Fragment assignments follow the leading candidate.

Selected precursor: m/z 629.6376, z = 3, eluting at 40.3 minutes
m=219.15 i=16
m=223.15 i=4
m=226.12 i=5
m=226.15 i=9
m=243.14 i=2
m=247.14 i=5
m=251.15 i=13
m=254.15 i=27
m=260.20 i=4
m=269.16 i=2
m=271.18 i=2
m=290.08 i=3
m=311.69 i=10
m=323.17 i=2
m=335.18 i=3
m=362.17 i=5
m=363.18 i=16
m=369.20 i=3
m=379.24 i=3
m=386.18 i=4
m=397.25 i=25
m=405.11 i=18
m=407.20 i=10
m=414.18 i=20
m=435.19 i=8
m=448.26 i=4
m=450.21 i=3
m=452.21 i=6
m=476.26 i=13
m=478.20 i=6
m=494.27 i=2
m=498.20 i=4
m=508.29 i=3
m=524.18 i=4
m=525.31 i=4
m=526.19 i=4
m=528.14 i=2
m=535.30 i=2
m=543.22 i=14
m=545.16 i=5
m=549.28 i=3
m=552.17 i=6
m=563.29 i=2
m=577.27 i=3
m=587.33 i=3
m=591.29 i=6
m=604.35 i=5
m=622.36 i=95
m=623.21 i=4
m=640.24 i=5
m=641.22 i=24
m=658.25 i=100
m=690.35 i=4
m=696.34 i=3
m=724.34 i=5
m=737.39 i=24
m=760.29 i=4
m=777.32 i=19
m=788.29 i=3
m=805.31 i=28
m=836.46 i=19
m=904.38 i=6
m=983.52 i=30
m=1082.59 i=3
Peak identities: 219.15 -> FV-CO internal; 223.15 -> HL-CO internal; 226.12 -> PQ internal; 226.15 -> a2; 247.14 -> FV internal; 251.15 -> HL internal; 254.15 -> b2; 260.20 -> y2; 290.08 -> C[+57.0215]E internal; 311.69 -> y5++; 362.17 -> DFV internal; 363.18 -> PQH internal; 369.20 -> y6++; 379.24 -> y3-H2O; 386.18 -> a3; 397.25 -> y3; 405.11 -> C[+57.0215]ED internal; 414.18 -> b3; 476.26 -> PQHL internal; 478.20 -> DPQH internal; 508.29 -> y4-NH3; 525.31 -> y4; 526.19 -> b4-NH3; 543.22 -> b4; 552.17 -> C[+57.0215]EDF internal; 622.36 -> y5; 640.24 -> b5-H2O; 641.22 -> b5-NH3; 658.25 -> b5; 737.39 -> y6; 777.32 -> a6; 788.29 -> b6-NH3; 805.31 -> b6; 836.46 -> y7; 904.38 -> b7; 983.52 -> y8; 1082.59 -> y9
Candidates:
1. [+26.0157]-INC[+57.0215]EDFVFVDPQHLK (90%)
Mods: an acetaldehyde adduct on the N-terminus and carbamidomethylation on C3
Precursor error: -6.5 ppm
Matched intensity: 85%
Bonds covered: 12 of 14
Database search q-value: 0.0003
Source protein: Uncharacterized protein (Fjoh_1443, A5FJZ0)
Protein's organism: Flavobacterium johnsoniae
Observed mass: 1885.891 Da

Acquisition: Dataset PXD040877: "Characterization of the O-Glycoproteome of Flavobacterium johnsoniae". organism=Flavobacterium johnsoniae UW101. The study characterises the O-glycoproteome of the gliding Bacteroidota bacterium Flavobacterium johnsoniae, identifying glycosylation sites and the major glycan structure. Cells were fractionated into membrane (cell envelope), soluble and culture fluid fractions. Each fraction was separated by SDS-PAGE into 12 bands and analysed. The sample: strain: UW101; material: soluble fraction; extract: SDS-PAGE gel bands, trypsin digest. Peptides were generated by digestion with trypsin. Analysis was carried out on Orbitrap Fusion Lumos.